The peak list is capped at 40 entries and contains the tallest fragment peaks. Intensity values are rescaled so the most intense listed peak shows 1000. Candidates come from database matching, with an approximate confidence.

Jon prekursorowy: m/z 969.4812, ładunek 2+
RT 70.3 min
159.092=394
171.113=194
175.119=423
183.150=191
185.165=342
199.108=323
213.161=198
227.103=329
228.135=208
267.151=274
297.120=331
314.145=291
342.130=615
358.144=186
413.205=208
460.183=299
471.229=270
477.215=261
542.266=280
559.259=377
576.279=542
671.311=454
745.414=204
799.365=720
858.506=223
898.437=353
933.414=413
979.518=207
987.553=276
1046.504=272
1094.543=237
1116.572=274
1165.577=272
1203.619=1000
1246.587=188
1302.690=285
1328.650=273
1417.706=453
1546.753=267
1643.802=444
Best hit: QGQYVPMEIAEQVAVIY (confidence 0.75)
Assigned peaks:
297.120: b3-NH3
314.145: b3
358.144: int(PME)
460.183: b4-NH3
471.229: int(PMEI)
477.215: b4
542.266: int(PMEIA)
559.259: b5-NH3
576.279: b5
671.311: int(PMEIAE)
933.414: b8
987.553: y9-H2O
1046.504: b9
1116.572: y10-H2O
1246.587: b11
1643.802: b15

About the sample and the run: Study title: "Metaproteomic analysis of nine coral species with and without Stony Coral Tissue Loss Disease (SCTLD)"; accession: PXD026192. Conditions of this sample: organism: Pseudodiploria clivosa; material: coral nubbin (tissue with skeleton). Digestion protease: trypsin. Acquired on Orbitrap Fusion Lumos.